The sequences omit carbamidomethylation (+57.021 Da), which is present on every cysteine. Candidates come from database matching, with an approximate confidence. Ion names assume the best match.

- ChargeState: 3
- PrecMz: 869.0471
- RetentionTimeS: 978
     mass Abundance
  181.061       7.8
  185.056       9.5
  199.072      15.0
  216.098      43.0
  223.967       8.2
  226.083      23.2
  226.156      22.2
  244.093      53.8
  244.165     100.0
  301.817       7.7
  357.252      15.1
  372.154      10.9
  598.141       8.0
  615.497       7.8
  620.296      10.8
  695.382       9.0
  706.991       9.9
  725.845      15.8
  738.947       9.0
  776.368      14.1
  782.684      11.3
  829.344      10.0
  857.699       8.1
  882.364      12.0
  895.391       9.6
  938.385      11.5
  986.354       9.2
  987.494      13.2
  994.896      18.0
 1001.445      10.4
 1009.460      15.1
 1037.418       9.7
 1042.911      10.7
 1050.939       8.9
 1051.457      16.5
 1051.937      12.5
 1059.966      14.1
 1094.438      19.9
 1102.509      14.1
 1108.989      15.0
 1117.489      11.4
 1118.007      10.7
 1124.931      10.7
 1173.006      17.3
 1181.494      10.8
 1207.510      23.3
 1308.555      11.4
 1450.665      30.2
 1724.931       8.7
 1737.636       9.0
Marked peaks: {"y2": 244.165, "y3": 357.252, "y6": 695.382, "y8": 987.494, "y9": 1102.509, "y10^2+": 620.296, "y12": 1450.665, "y12^2+": 725.845, "y13^2+": 776.368, "y17^2+": 1009.460, "y18^2+": 1059.966, "y19^2+": 1117.489, "b2": 244.093, "b3": 372.154, "b19^2+": 1124.931, "b20^2+": 1181.494, "y2-H2O": 226.156, "y18-NH3^2+": 1051.457, "y19-NH3^2+": 1108.989, "y20-NH3^2+": 1173.006, "b2-H2O": 226.083, "a2": 216.098}
Call: NEQDTNNTHTPNHDEYSHNLPK 0.99
Modifications: none
Formula: C107H157N35O42
Error: -1.2 ppm
Share of listed intensity explained: 61%
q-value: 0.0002

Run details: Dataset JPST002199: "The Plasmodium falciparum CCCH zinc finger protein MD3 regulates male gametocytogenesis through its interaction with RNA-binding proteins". Sample conditions: organism: Plasmodium falciparum. Peptides were produced with trypsin as the protease. Precursors were fragmented using HCD.